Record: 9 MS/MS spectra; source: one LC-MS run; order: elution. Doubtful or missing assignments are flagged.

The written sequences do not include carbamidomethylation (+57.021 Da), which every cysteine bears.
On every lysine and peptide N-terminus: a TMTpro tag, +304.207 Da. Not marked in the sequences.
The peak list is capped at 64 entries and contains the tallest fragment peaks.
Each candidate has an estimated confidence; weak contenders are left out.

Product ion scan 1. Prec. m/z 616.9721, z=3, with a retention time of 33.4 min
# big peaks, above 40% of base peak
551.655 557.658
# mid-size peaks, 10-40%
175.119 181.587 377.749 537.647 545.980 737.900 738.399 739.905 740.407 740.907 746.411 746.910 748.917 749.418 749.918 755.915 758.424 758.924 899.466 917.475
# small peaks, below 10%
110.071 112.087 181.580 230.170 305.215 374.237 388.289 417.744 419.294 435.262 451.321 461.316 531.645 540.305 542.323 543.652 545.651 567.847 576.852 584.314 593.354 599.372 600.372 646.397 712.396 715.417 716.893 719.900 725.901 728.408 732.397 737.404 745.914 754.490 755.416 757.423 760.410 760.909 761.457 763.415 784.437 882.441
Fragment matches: 175.119 -> y1+ | 754.490 -> y3+ | 377.749 -> y3++ | 435.262 -> y4++ | 461.316 -> b1+ | 646.397 -> b3+ | 715.417 -> b4-H3PO4+ | 584.314 -> precursor-H3PO4+++ | 112.087 -> immonium R-NH3 | 305.215 -> cleaved tag
Sequence: RNAS(ph)S(ph)DFKR - 0.90
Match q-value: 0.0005 | Protein: Serine/arginine-rich splicing factor 4 (PF3D7_1022400, Q8IJI0) | Taxon: Plasmodium falciparum | Order not shown by the fragments: N2-A3, F7-K8

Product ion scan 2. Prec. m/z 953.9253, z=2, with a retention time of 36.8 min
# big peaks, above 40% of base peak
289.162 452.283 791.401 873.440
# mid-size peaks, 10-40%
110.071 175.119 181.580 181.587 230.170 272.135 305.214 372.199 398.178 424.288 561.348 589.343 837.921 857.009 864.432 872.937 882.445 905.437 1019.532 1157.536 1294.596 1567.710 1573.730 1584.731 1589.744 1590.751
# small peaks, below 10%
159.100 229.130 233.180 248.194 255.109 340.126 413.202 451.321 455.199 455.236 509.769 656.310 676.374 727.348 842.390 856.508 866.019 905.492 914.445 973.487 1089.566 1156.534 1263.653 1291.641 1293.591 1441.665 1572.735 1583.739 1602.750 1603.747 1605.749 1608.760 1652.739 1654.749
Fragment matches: 175.119 -> y1+ | 289.162 -> y2+ | 452.283 -> b1+ | 589.343 -> b2+ | 676.374 -> b3+ | 791.401 -> b4+ | 509.769 -> b6++ | 1089.566 -> b7+ | 272.135 -> y2-NH3+ | 372.199 -> y3-H3PO4+ | 424.288 -> a1+ | 561.348 -> a2+ | 340.126 -> internal HSD | 110.071 -> immonium H | 305.214 -> cleaved tag
Sequence: FHSDINASNM(ox)T(ph)NR - 0.80; else FHSDINAS(ph)NM(ox)TNR - 0.15
These differ only in where the modification sits.
Protein: Cyclin-dependent kinase 2 homolog (PF3D7_0415300, Q8I1T4) | Taxon: Plasmodium falciparum

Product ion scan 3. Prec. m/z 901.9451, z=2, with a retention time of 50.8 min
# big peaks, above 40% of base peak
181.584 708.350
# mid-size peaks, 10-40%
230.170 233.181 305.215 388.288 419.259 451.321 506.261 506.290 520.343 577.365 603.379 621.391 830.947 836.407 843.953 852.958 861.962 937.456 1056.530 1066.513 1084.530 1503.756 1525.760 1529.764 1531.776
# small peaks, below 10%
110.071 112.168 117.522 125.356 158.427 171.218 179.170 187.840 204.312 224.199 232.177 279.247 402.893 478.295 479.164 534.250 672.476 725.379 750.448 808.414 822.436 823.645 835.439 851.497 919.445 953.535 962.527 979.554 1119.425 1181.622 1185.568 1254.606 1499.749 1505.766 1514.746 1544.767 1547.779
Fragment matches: 451.321 -> y1+ | 419.259 -> b1+ | 506.290 -> b2+ | 708.350 -> b4+ | 836.407 -> b5+ | 937.456 -> b6+ | 1084.530 -> b7+ | 1185.568 -> b8+ | 520.343 -> y2-H3PO4+ | 621.391 -> y3-H3PO4+ | 919.445 -> b6-H2O+ | 1066.513 -> b7-H2O+ | 1254.606 -> b9-H3PO4+ | 478.295 -> a2+ | 808.414 -> a5+ | 1056.530 -> a7+ | 852.958 -> precursor-H3PO4++ | 305.215 -> cleaved tag
Sequence: NSSDQTFTS(ph)K - 0.99
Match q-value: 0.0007 | Protein: Uncharacterized protein (PF3D7_0621100, C6KT49) | Taxon: Plasmodium falciparum | Order not shown by the fragments: S3-D4

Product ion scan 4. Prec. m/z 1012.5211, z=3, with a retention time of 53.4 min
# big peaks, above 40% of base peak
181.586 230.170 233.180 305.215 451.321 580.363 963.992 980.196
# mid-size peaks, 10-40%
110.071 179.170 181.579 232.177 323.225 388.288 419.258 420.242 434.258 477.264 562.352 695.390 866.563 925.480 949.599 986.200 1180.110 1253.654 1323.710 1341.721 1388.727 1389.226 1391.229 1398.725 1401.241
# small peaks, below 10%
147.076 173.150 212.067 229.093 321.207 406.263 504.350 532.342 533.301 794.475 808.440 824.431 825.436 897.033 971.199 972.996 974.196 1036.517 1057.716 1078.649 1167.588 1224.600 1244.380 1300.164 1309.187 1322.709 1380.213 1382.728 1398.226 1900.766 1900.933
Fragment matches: 451.321 -> y1+ | 580.363 -> y2+ | 695.390 -> y3+ | 824.431 -> y4+ | 925.480 -> y5+ | 808.440 -> y8++ | 434.258 -> b1+ | 866.563 -> b2+ | 562.352 -> y2-H2O+ | 1036.517 -> y12-H3PO4++ | 949.599 -> b3-H3PO4+ | 1078.649 -> b4-H3PO4+ | 1322.709 -> b6-H3PO4+ | 406.263 -> a1+ | 305.215 -> cleaved tag
Sequence: EKT(ph)EEDEEKTEDEK - 0.99
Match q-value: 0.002 | Protein: Translation-enhancing factor (PF3D7_0202400, O96127) | Taxon: Plasmodium falciparum | Order not shown by the fragments: T3-D6, E7-K9

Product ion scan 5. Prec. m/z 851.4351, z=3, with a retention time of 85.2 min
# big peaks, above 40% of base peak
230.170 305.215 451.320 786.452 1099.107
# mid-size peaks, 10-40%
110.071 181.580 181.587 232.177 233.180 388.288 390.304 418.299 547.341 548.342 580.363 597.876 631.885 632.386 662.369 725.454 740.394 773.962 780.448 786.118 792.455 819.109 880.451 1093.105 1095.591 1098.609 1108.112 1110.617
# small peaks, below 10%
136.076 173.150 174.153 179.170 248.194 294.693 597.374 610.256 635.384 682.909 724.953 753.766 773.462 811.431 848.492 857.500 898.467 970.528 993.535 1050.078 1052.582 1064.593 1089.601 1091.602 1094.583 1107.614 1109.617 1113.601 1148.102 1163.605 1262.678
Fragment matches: 451.320 -> y1+ | 580.363 -> y2+ | 740.394 -> y3+ | 811.431 -> y4+ | 418.299 -> b1+ | 547.341 -> b2+ | 662.369 -> b3+ | 597.374 -> b5++ | 880.451 -> y5-H3PO4+ | 993.535 -> y6-H3PO4+ | 1094.583 -> y7-H3PO4+ | 631.885 -> b6-H3PO4++ | 390.304 -> a1+ | 305.215 -> cleaved tag | 597.876 -> b5++ M+1 | 632.386 -> b6-H3PO4++ M+1
Sequence: IEDKVS(ph)TIS(ph)ACEK - 0.85; else IEDKVS(ph)T(ph)ISACEK - 0.15
These differ only in where the modification sits.
Protein: Uncharacterized protein (PF3D7_1435600, Q8ILA8) | Taxon: Plasmodium falciparum | Order not shown by the fragments: K4-V5, S6-S9

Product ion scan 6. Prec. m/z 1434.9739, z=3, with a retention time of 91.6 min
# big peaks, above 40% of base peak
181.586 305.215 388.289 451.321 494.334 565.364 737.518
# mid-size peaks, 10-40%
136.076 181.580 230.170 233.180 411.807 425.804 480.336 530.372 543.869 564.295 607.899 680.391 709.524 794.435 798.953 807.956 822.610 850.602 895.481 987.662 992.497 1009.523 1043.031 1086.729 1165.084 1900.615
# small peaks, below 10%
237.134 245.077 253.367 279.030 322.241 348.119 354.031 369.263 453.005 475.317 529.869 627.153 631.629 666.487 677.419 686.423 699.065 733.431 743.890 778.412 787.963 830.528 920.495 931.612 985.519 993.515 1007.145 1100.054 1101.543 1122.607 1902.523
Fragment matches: 451.321 -> y1+ | 565.364 -> y2+ | 680.391 -> y3+ | 794.435 -> y4+ | 895.481 -> y5+ | 1009.523 -> y6+ | 1122.607 -> y7+ | 737.518 -> b1+ | 369.263 -> b1++ | 850.602 -> b2+ | 425.804 -> b2++ | 987.662 -> b3+ | 494.334 -> b3++ | 1086.729 -> b4+ | 543.869 -> b4++ | 607.899 -> b5++ | 992.497 -> y6-NH3+ | 807.956 -> b9-H3PO4++ | 709.524 -> a1+ | 822.610 -> a2+ | 237.134 -> internal HV | 245.077 -> internal ED | 136.076 -> immonium Y | 305.215 -> cleaved tag
Sequence: KIHVQSS(ph)EDENEDDEEYDS(ph)YINTNDNK - 0.35; else KIHVQS(ph)SEDENEDDEEYDS(ph)YINTNDNK - 0.20; else KIHVQSS(ph)EDENEDDEEYDSY(ph)INTNDNK - 0.15; else KIHVQS(ph)SEDENEDDEEYDSY(ph)INTNDNK - 0.10; else something unlisted - 0.20
These differ only in where the modification sits.

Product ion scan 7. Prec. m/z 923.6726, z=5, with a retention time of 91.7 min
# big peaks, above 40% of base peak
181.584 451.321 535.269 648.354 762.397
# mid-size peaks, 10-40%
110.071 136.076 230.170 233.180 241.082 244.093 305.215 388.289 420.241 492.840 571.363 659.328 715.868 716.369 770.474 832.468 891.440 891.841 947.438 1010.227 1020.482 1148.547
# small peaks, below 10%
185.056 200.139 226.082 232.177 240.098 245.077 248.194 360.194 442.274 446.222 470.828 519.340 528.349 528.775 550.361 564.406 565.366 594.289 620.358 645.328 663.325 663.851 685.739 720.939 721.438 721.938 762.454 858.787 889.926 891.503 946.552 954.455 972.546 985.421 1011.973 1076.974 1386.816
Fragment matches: 451.321 -> y1+ | 492.840 -> y3++ | 720.939 -> y7++ | 770.474 -> y8++ | 420.241 -> b1+ | 535.269 -> b2+ | 648.354 -> b3+ | 762.397 -> b4+ | 891.440 -> b5+ | 1020.482 -> b6+ | 1148.547 -> b7+ | 620.358 -> a3+ | 110.071 -> immonium H | 136.076 -> immonium Y | 305.215 -> cleaved tag | 721.438 -> y7++ M+1 | 721.938 -> y7++ M+2
Sequence: DDINEEQNNIDEIYKS(ph)DDHVVNLDNTKK - 0.75; else DDINEEQNNIDEIY(ph)KSDDHVVNLDNTKK - 0.10
These differ only in where the modification sits.
Protein: Myosin E, putative (PF3D7_0613900, C6KSY1) | Taxon: Plasmodium falciparum

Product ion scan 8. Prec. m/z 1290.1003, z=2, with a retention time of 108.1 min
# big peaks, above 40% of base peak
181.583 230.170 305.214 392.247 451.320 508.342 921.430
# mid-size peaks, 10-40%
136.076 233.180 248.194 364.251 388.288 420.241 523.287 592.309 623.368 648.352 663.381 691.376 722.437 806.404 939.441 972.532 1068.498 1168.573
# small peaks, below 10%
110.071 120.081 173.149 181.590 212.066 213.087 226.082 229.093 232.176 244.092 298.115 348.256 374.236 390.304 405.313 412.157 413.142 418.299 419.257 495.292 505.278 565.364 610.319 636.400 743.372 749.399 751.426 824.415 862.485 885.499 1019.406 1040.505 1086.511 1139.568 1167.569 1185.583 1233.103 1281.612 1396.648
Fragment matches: 451.320 -> y1+ | 508.342 -> y2+ | 623.368 -> y3+ | 722.437 -> y4+ | 885.499 -> y5+ | 972.532 -> y6+ | 392.247 -> b1+ | 523.287 -> b2+ | 1019.406 -> b6+ | 505.278 -> b2-H2O+ | 592.309 -> b3-H3PO4+ | 691.376 -> b4-H3PO4+ | 806.404 -> b5-H3PO4+ | 921.430 -> b6-H3PO4+ | 1068.498 -> b7-H3PO4+ | 1167.569 -> b8-H3PO4+ | 364.251 -> a1+ | 495.292 -> a2+ | 229.093 -> internal NN | 120.081 -> immonium F | 136.076 -> immonium Y | 305.214 -> cleaved tag | 1168.573 -> b8-H3PO4+ M+1
Sequence: SMS(ph)VDDFVNNNSYVDGK - 0.98
Protein: Inner membrane complex protein 1f, putative (PF3D7_1351700, A0A5K1K988) | Taxon: Plasmodium falciparum | Order not shown by the fragments: S3-D6, F7-N11

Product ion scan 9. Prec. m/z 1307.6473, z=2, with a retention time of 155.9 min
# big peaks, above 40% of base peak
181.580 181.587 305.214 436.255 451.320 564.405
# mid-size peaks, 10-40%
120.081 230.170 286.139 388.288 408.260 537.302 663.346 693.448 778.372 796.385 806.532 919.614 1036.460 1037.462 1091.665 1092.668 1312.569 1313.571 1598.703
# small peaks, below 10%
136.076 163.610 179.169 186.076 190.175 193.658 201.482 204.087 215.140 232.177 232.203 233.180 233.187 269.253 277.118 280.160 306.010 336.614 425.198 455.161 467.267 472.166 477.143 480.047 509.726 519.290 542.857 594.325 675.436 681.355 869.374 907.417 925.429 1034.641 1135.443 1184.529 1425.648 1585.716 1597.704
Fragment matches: 451.320 -> y1+ | 564.405 -> y2+ | 693.448 -> y3+ | 806.532 -> y4+ | 919.614 -> y5+ | 1034.641 -> y6+ | 1091.665 -> y7+ | 436.255 -> b1+ | 537.302 -> b2+ | 594.325 -> b3+ | 675.436 -> y3-H2O+ | 519.290 -> b2-H2O+ | 663.346 -> b4-H3PO4+ | 778.372 -> b5-H3PO4+ | 907.417 -> b6-H3PO4+ | 1036.460 -> b7-H3PO4+ | 1312.569 -> b9-H3PO4+ | 1425.648 -> b10-H3PO4+ | 1597.704 -> b12-H3PO4+ | 408.260 -> a1+ | 277.118 -> internal EF | 286.139 -> internal IGD | 120.081 -> immonium F | 305.214 -> cleaved tag | 1037.462 -> b7-H3PO4+ M+1 | 1092.668 -> y7+ M+1 | 1313.571 -> b9-H3PO4+ M+1 | 1598.703 -> b12-H3PO4+ M+1
Sequence: MTGS(ph)DEEFEIGDILEIK - 0.99
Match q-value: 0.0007 | Protein: Heterochromatin protein 1 (PF3D7_1220900, Q8I5K4) | Taxon: Plasmodium falciparum | Order not shown by the fragments: S4-I10

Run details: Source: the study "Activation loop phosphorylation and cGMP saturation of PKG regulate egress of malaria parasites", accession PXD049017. The sample is from Plasmodium falciparum 3D7. Conditions of this sample: strain: 3D7; material: schizonts; treatment: compound 2 for 2 h then washout for 15 min; extract: phosphopeptides (SMOAC TiO2 and Fe-NTA), high pH reversed-phase fraction; tmt mix: PKG-GFP control, pkg T695A and pkg T695E lines (rapamycin treated), 3 biological x 2 technical replicates; fraction: 4. Digestion: trypsin. These are HCD spectra acquired on Orbitrap Eclipse.